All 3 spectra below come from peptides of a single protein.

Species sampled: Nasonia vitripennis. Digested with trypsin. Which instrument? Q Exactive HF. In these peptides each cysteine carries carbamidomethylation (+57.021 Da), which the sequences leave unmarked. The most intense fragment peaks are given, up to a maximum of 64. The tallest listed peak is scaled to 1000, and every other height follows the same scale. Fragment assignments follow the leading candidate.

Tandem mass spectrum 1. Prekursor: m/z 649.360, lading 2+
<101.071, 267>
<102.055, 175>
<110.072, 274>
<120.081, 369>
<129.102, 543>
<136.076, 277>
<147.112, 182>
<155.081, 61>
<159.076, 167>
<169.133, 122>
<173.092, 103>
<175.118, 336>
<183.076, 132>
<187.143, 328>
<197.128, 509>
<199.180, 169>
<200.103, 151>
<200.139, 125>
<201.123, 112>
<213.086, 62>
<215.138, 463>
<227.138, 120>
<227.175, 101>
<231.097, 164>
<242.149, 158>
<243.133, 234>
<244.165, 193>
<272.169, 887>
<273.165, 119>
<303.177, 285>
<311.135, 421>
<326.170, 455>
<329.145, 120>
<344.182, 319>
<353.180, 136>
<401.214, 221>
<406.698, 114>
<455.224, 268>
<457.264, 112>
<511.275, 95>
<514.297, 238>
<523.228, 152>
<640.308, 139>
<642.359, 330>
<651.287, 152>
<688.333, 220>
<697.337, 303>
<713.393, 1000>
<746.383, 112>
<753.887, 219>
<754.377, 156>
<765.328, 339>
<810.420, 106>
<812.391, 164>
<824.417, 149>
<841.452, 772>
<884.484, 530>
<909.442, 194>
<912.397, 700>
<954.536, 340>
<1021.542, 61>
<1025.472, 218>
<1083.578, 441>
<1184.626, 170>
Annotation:
  175.12 y_1
  272.17 y_2
  401.21 y_3
  514.30 y_4
  642.36 y_5
  713.39 y_6
  841.45 y_7
  954.54 y_8
  1083.58 y_9
  1184.63 y_10
  215.14 b_2
  344.18 b_3
  457.26 b_4
  824.42 y_7-NH3
  197.13 b_2-H2O
  326.17 b_3-H2O
  187.14 a_2
  200.10 QA internal
  213.09 TE-H2O internal
  231.10 TE internal
  242.15 LQ internal
  243.13 EL internal
  101.07 immonium Q
  102.06 immonium E
Ranked matches:
#1 ITELQAQIEPR 99%

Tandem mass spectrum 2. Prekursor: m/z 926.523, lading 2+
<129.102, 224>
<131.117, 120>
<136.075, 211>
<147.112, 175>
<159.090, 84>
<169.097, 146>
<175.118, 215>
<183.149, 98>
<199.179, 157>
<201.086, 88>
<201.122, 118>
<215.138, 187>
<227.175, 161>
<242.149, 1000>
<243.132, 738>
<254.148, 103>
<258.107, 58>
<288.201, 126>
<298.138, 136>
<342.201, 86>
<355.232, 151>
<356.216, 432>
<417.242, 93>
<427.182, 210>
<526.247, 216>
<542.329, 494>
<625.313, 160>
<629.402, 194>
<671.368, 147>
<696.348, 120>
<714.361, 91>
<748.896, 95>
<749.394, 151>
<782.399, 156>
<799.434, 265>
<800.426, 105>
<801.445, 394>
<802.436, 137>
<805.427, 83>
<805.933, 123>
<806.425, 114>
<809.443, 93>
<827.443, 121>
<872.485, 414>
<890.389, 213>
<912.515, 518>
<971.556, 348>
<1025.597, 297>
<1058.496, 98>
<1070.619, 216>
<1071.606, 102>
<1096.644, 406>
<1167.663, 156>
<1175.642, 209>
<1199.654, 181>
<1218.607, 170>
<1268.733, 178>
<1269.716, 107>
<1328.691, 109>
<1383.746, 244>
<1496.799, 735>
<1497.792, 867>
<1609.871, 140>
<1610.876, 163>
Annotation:
  147.11 y_1
  542.33 y_5
  671.37 y_6
  799.43 y_7
  912.52 y_8
  1025.60 y_9
  1096.64 y_10
  1167.66 y_11
  1268.73 y_12
  1383.75 y_13
  243.13 b_2
  356.22 b_3
  827.44 b_8
  129.10 y_1-H2O
  782.40 y_7-NH3
  809.44 b_8-H2O
  215.14 a_2
  342.20 LLD internal
  355.23 LIQ internal
Ranked matches:
#1 IELLDTAALIQEPNALK 99%

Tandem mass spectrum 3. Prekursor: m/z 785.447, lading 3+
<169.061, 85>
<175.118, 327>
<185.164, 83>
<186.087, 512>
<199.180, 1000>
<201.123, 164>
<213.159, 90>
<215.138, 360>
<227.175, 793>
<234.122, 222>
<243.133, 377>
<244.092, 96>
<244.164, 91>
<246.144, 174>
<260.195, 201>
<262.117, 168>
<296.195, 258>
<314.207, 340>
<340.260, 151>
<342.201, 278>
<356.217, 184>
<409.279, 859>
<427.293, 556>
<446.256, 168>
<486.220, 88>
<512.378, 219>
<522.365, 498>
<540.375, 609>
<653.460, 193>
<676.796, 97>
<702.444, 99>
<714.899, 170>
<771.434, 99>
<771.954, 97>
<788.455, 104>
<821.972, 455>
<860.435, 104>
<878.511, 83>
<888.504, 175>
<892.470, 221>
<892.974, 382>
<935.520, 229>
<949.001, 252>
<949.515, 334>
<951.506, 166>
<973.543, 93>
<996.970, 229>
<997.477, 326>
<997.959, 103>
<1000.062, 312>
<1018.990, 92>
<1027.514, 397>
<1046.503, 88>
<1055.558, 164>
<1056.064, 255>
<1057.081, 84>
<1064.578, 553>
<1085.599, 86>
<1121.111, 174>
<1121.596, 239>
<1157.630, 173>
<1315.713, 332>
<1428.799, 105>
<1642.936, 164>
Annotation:
  260.20 y_2
  1315.71 y_11
  1428.80 y_12
  714.90 y_12 2+
  771.43 y_13 2+
  1642.94 y_14
  821.97 y_14 2+
  878.51 y_15 2+
  935.52 y_16 2+
  1000.06 y_17 2+
  1064.58 y_18 2+
  1121.11 y_19 2+
  227.18 b_2
  356.22 b_3
  1055.56 y_18-H2O 2+
  1056.06 y_18-NH3 2+
  199.18 a_2
  486.22 LEEN internal
Ranked matches:
#1 ILEENITLLTELNALREELK 99%

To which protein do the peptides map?
WD repeat-containing protein 65 (100116509, A0A7M7IR64).

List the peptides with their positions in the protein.
ITELQAQIEPR (961-971), IELLDTAALIQEPNALK (1036-1052), ILEENITLLTELNALREELK (1115-1134).

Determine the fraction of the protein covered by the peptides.
In residues: 48 of 1212, or 4%.